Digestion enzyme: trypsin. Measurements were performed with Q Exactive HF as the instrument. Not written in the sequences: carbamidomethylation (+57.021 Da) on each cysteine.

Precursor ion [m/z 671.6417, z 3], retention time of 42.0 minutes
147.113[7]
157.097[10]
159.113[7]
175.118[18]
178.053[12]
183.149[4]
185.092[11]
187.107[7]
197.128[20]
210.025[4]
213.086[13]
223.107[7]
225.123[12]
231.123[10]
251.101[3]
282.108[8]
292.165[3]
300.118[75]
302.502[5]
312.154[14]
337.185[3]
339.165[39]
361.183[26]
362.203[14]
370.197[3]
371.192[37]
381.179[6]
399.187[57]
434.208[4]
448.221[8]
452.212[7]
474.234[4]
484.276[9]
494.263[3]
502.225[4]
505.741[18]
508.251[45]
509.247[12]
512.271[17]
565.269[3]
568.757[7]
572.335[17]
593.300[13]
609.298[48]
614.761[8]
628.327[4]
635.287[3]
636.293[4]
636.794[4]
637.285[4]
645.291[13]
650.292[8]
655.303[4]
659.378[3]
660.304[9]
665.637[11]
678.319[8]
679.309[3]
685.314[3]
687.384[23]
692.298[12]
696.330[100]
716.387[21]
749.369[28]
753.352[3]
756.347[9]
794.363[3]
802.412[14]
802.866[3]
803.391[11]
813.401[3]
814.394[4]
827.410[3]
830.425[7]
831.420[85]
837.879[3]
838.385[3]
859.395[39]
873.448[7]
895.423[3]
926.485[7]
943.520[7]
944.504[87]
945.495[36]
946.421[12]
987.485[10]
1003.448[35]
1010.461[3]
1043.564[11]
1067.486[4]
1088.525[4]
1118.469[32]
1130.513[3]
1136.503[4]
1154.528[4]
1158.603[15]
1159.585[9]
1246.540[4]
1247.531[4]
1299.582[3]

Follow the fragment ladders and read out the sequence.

Charge 3+ and m/z 671.6417 put the neutral mass of the precursor at 2011.903 Da.

y series, C-terminal end first, starting from the mass of water plus a proton (19.018):
y1 175.118: +156.100 = R
y ion 361.183: +186.065 = a gap consistent with W, or A + D, or E + G
y ion 508.251: +147.068 = F
y ion 609.298: +101.047 = T
y ion 696.330: +87.032 = S
y ion 859.395: +163.065 = Y
y ion 946.421: +87.026 = S
y ion 1003.448: +57.027 = G
y ion 1118.469: +115.021 = D
y ion 1246.540: +128.071 = Q
What remains between the final y ion and the whole peptide (MH+)? 766.37 = a stretch that the mass alone does not identify

b-ion series, N-terminus onward, starting at 1.007 (a proton):
b ion 225.123: +224.116 = a stretch that the mass alone does not identify
b ion 339.165: +114.042 = N
b ion 502.225: +163.060 = Y
b ion 1010.461: +508.236 = a stretch that the mass alone does not identify
b ion 1067.486: +57.025 = G
b ion 1154.528: +87.042 = S

Given the precursor mass, the b ion at 502.225 and the y ion at 1246.540 break bonds that are 265.15 apart: a gap consistent with H + K

The steps fix <224.116>NY<265.15>QDGSYSTF<186.065>R, where a mass stands for residues that they leave open.

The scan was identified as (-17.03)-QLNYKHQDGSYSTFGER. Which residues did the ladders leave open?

224.116 Da is (-17.03)-QL, whose residues add up to 224.116.
265.15 Da is KH, whose residues add up to 265.154.
186.065 Da is GE, whose residues add up to 186.064.
Peptide mass: 2011.902 Da (calculated).

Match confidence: almost certain
Assignments: y6 at 696.33 | y5 at 609.30 | y4 at 508.25 | y7 at 859.40 | b3 at 339.17 | y9 at 1003.45 | y10 at 1118.47 | b6-H2O at 749.37 | y3 at 361.18 | a2 at 197.13 | y1 at 175.12 | b8(2+) at 505.74 | y8 at 946.42 | b2 at 225.12 | y12(2+) at 692.30 | internal-KHQD at 509.25 | p-H2O(3+) at 665.64 | y13(2+) at 756.35 | b7(2+) at 448.22 | y11-H2O(2+) at 614.76 | y6-H2O at 678.32 | b11-H2O(2+) at 650.29 | b10-H2O(2+) at 568.76 | internal-SY-CO at 223.11 | b4 at 502.23 | b10-H2O at 1136.50 | a4 at 474.23 | y11 at 1246.54 | b10 at 1154.53 | b9 at 1067.49 | y14(2+)+i at 838.39 | b8 at 1010.46 | b11-H2O at 1299.58 | internal-YK at 292.17 | y14(2+) at 837.88 | internal-SY at 251.10 | y6-NH3 at 679.31